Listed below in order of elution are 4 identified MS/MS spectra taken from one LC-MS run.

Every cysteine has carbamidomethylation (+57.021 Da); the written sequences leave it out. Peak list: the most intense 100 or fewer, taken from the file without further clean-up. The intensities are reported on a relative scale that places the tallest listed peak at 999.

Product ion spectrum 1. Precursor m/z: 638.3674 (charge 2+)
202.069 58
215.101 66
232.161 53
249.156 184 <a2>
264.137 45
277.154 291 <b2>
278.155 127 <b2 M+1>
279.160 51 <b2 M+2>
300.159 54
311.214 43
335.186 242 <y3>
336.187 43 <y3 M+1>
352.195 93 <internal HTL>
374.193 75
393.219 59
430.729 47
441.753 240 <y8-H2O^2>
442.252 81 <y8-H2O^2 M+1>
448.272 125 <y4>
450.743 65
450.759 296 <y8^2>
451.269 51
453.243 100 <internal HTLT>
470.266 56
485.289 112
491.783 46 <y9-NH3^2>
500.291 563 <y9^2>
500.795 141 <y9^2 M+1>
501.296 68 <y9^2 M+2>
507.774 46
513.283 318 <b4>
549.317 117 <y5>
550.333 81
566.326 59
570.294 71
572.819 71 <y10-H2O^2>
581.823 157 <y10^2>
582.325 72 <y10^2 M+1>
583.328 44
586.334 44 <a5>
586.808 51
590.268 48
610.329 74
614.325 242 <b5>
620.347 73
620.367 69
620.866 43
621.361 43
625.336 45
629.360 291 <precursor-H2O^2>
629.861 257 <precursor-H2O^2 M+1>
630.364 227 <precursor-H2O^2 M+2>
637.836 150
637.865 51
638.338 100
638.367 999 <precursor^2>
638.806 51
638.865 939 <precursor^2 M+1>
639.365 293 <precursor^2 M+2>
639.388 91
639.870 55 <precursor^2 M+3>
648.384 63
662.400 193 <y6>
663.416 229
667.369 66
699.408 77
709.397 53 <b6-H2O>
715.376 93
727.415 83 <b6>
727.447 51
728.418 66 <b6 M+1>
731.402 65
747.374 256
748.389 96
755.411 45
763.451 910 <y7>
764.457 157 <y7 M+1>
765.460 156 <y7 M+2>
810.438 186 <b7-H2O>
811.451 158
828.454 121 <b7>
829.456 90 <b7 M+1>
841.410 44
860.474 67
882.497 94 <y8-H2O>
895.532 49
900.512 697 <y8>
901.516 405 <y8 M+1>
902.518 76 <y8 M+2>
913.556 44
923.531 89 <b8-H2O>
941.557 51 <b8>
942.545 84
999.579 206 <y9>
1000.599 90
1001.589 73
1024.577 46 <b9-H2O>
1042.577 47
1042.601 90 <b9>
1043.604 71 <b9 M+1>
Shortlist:
- LYVHTLTITSK	99%
Error: -2.5 ppm
Cleavages seen: 9 of 10
From protein: GPI-anchor transamidase component PIGT (PIGT, Q969N2)
Stretches of unproven order: S10-K11

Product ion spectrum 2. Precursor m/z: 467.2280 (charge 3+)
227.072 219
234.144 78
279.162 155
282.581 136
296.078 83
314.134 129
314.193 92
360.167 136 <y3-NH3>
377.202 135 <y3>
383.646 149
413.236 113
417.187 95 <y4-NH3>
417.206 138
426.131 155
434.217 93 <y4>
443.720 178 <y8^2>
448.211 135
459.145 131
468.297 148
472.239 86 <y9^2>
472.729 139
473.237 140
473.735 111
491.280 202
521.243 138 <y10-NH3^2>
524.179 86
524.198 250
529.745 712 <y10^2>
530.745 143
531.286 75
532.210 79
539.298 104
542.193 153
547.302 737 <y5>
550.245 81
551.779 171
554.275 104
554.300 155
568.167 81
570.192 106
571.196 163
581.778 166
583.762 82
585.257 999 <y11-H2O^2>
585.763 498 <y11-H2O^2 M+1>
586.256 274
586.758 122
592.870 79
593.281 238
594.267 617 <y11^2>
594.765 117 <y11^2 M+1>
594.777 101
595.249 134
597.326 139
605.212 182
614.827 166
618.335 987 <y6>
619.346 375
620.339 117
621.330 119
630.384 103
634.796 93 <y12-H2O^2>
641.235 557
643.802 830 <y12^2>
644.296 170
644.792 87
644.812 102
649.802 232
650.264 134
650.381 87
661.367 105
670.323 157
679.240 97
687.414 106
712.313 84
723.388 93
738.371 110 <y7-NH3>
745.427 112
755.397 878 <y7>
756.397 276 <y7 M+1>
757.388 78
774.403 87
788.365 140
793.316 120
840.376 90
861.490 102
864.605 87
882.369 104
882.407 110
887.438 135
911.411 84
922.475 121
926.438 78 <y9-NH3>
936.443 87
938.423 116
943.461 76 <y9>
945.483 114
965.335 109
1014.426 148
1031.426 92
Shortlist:
- LVEDGMHALGAMR	99%
Error: -9.0 ppm
Cleavages seen: 10 of 12
From protein: Vacuolar fusion protein MON1 homolog B (MON1B, Q7L1V2)
Stretches of unproven order: A11-R13

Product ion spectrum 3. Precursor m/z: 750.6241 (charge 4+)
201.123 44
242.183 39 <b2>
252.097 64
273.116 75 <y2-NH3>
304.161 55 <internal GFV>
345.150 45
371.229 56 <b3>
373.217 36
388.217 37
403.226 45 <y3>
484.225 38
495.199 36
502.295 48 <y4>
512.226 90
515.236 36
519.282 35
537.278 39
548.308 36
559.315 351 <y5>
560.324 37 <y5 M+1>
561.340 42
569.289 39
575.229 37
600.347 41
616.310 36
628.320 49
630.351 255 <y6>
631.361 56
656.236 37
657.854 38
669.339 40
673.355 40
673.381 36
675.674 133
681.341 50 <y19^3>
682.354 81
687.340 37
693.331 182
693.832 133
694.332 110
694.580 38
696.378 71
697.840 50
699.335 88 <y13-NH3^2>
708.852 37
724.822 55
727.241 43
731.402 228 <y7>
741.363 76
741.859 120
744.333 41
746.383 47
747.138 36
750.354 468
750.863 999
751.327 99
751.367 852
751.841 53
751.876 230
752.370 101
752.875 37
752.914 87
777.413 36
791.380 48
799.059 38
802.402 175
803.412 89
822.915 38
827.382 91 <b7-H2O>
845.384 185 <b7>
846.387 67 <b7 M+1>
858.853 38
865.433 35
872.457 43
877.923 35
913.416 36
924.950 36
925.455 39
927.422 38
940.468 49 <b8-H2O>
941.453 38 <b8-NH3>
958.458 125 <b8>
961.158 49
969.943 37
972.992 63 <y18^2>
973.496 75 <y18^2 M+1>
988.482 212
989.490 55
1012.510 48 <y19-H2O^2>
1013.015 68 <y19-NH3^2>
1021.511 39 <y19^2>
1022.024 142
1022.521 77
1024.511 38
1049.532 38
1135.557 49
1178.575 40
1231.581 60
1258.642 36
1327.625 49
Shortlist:
- LKEEEESLPGFVNLHSTETQTAGVIDR	90%
Error: -7.0 ppm
Cleavages seen: 10 of 26
From protein: Nesprin-1 (SYNE1, Q8NF91)
Stretches of unproven order: L1-K2, E4-S7, G10-Q20, I25-R27

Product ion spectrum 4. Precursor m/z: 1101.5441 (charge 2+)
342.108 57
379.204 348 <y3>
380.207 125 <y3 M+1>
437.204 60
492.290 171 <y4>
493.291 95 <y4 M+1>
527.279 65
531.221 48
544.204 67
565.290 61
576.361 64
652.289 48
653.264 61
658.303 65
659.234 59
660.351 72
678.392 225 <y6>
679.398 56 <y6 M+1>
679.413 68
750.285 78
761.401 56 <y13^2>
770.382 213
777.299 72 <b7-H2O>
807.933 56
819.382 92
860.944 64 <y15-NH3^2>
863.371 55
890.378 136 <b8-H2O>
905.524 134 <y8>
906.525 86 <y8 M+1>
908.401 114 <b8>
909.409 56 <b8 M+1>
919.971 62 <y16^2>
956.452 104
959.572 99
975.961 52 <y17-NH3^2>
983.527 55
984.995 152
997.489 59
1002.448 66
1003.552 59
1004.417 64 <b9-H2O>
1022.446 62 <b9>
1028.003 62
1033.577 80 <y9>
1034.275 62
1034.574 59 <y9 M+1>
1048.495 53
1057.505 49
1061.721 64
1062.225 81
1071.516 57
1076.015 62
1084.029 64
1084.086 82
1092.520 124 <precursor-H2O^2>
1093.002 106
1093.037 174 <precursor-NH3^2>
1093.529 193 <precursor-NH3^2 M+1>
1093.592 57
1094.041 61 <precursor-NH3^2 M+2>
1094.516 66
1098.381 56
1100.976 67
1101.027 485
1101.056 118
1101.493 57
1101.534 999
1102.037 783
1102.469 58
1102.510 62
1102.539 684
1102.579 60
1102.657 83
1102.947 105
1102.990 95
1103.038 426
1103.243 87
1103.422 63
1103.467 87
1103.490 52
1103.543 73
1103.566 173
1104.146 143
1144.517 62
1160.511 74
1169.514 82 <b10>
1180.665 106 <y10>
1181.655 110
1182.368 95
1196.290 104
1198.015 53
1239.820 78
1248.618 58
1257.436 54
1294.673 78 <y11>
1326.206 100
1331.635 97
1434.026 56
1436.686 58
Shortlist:
- SFETDTNLNFQNLSVIGFR	99%
Error: -0.7 ppm
Cleavages seen: 9 of 18
Stretches of unproven order: S1-E3, T4-T6, N7-L8, N12-L13, S14-V15, G17-R19

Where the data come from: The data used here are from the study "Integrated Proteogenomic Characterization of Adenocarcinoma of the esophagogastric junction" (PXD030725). The sample comes from Homo sapiens. Recorded for this sample: material: esophagogastric junction tissue. Digestion enzyme: trypsin. The data come from autoflex.